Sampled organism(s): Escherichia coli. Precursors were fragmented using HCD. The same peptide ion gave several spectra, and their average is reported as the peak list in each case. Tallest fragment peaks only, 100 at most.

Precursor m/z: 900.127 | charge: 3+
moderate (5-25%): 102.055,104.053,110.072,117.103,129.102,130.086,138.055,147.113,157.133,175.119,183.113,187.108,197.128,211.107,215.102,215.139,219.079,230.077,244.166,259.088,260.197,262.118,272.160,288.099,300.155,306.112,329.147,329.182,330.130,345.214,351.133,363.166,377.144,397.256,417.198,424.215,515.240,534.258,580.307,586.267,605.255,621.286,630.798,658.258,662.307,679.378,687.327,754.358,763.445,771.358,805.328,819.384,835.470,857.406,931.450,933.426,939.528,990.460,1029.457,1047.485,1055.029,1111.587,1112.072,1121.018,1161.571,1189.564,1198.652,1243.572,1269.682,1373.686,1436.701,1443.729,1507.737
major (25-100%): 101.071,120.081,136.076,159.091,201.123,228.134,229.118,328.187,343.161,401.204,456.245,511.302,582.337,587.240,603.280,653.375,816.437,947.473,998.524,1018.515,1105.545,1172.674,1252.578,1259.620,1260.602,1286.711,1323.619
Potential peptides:
  FNTILIDFDRDVWGYIALN(deam)HFK (toss-up, 40%)
  FN(deam)TILIDFDRDVWGYIALNHFK (long shot, 20%)
Peak assignments, taking the likeliest candidate:
147.113 y_1 +K
1112.072 y_18^2
262.118 b_2 +FN
363.166 b_3 +T
129.102 y_1-H2O
130.086 y_1-NH3
990.460 y_16-NH3^2
947.473 b_8-NH3
110.072 Imm-H
120.081 Imm-F
136.076 Imm-Y
159.091 Imm-W